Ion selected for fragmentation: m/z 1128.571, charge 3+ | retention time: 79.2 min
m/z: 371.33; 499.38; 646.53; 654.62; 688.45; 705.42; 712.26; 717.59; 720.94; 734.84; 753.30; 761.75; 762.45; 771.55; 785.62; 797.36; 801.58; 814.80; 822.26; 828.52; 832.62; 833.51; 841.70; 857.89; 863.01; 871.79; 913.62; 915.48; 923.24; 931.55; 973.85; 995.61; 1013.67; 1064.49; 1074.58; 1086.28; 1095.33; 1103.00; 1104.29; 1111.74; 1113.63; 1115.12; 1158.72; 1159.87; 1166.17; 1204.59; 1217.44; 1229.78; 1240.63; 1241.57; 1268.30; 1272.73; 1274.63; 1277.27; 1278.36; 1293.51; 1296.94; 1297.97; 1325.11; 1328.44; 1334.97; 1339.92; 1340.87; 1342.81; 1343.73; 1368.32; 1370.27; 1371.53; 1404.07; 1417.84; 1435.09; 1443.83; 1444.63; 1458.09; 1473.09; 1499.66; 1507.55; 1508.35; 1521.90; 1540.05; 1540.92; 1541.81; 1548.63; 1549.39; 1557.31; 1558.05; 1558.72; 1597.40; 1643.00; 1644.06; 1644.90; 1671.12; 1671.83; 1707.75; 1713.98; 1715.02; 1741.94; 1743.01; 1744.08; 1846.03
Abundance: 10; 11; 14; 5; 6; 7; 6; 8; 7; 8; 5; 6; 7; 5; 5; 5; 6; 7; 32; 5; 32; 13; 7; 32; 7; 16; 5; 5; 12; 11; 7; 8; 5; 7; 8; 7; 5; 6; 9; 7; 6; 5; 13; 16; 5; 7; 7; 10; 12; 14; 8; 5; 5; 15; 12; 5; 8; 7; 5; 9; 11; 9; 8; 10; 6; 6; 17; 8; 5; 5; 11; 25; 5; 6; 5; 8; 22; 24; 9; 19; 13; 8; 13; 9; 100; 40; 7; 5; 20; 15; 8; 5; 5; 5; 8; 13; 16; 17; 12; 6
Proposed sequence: SC(cam)ILSSHLDNIVTVMAPQC(cam)VNLVDAFQVPR
P(correct): 99%
Alternatives: none found
Mods: carbamidomethylation on C2 and carbamidomethylation on C19; Theoretical neutral mass: 3382.6836 Da; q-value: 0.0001; Neutral mass: 3382.691 Da
Labelled peaks: {"371.33": "y3", "499.38": "y4", "646.53": "y5", "717.59": "y6", "832.62": "y7", "931.55": "y8", "1158.72": "y10", "1417.84": "y12", "1643.00": "y14", "822.26": "y14(2+)", "1713.98": "y15", "857.89": "y15(2+)", "923.24": "y16(2+)", "785.62": "b7", "1013.67": "b9", "1240.63": "b11", "1339.92": "b12", "1540.05": "b14", "1741.94": "b16", "871.79": "b16(2+)", "1113.63": "b20(2+)", "1507.55": "b27(2+)", "913.62": "y8-18", "995.61": "b9-18", "1521.90": "b14-18", "833.51": "y7 isotope", "1340.87": "b12 isotope", "1540.92": "b14 isotope", "1644.06": "y14 isotope", "1743.01": "b16 isotope"}

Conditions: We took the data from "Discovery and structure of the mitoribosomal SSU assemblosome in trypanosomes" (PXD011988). The analysed material came from Trypanosoma brucei brucei TREU927. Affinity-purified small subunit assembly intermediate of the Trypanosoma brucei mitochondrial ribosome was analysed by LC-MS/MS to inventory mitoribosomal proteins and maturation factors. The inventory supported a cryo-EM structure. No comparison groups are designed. Recorded for this sample: strain: TREU927; material: affinity-purified mitoribosomal small subunit assembly intermediate. Digestion was done with trypsin. Data acquired on LTQ Orbitrap Elite. Expect fragment mass errors of up to 0.5 m/z.